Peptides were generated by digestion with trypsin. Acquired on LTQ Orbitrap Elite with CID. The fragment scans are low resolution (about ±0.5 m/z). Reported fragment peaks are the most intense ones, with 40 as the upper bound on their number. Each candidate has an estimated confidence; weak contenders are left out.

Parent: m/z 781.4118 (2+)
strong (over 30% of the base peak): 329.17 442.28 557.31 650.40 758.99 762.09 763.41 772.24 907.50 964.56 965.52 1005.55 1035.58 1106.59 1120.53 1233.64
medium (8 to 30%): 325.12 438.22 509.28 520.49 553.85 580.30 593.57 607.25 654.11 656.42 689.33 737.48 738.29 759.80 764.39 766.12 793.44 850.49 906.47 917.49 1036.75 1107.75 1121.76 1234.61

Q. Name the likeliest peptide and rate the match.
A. SPASIAAGGGHVDLPGR - confident, 99%

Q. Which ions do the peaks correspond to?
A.
| m/z | ion |
|---|---|
| 325.12 | b4-H2O+ |
| 329.17 | y3+ |
| 438.22 | b5-H2O+ |
| 442.28 | y4+ |
| 509.28 | b6-H2O+ |
| 553.85 | y12++ |
| 557.31 | y5+ |
| 580.30 | b7-H2O+ |
| 654.11 | y14++ |
| 656.42 | y6+ |
| 689.33 | y15++ |
| 772.24 | precursor-H2O++ |
| 793.44 | y7+ |
| 850.49 | y8+ |
| 906.47 | b11+ |
| 907.50 | y9+ |
| 964.56 | y10+ |
| 965.52 | y10+ M+1 |
| 1005.55 | b12+ |
| 1035.58 | y11+ |
| 1036.75 | y11+ M+1 |
| 1106.59 | y12+ |
| 1107.75 | y12+ M+1 |
| 1120.53 | b13+ |
| 1233.64 | b14+ |
| 1234.61 | b14+ M+1 |

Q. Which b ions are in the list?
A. b11, b12, b13 and b14.

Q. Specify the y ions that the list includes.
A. y3, y4, y5, y6, y7, y8, y9, y10, y11, y12, y14 and y15.

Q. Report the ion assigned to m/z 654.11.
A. Ion: y14++. m/z: 654.11. Corresponds to the last 14 residues (SIAAGGGHVDLPGR), charge 2+.

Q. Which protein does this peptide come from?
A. Transporter (BAE27_05725, A0A1E7YNU2), residues 205 to 221.